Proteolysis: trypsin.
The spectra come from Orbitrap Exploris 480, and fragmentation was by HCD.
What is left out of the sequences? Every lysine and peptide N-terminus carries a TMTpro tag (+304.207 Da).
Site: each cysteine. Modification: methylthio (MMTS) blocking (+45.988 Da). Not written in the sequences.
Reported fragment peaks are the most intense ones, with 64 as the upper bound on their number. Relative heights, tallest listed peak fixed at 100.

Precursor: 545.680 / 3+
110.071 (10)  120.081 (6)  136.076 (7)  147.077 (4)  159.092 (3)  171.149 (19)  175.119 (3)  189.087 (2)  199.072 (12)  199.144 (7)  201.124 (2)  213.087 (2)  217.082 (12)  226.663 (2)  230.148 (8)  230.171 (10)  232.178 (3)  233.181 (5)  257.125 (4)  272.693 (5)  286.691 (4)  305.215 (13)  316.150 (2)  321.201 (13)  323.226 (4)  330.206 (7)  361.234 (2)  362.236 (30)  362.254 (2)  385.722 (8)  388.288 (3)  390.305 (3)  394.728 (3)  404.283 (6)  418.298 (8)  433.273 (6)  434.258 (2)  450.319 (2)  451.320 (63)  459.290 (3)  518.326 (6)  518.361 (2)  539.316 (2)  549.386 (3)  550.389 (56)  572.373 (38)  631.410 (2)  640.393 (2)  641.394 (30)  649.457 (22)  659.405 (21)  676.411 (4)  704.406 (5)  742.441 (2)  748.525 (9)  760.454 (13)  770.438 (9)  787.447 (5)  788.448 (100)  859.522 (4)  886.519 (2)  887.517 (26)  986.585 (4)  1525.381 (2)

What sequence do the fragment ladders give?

The precursor appears at m/z 545.680 with charge 3+; its neutral mass is 1634.018 Da.

y ions, from the C-terminus, starting at water plus a proton (19.018):
y1 451.320: +432.302 = K(+304.21)
y2 550.389: +99.069 = V
y3 649.457: +99.068 = V
y4 748.525: +99.068 = V
Between the last y ion and the whole peptide (MH+): 886.50 = an unresolved gap

b series, read from the N-terminus, starting from a proton (1.007):
b1 362.236: +361.229 = G with the terminal +304.21
b2 459.290: +97.054 = P
b3 572.373: +113.083 = L/I
b4 659.405: +87.032 = S
b5 788.448: +129.043 = E
b6 887.517: +99.069 = V
b7 986.585: +99.068 = V
Whole peptide (MH+, less water) minus the last b ion: 630.43 = an unresolved gap

matched_peptide = GPISEVVVVK; calculated_mass = 1634.026 Da. Caveat: nothing in these steps tells L from I.

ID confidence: 99%
Peak identities:
  171.15 VV-CO internal
  189.09 SE-CO internal
  199.07 SE-H2O internal
  199.14 VV internal
  201.12 IS internal
  217.08 SE internal
  305.22 intact tag
  316.15 SEV internal
  362.24 b1
  451.32 y1
  459.29 b2
  550.39 y2
  572.37 b3
  631.41 a4
  641.39 b4-H2O
  649.46 y3
  659.41 b4
  748.53 y4
  760.45 a5
  770.44 b5-H2O
  788.45 b5
  859.52 a6
  887.52 b6
  986.59 b7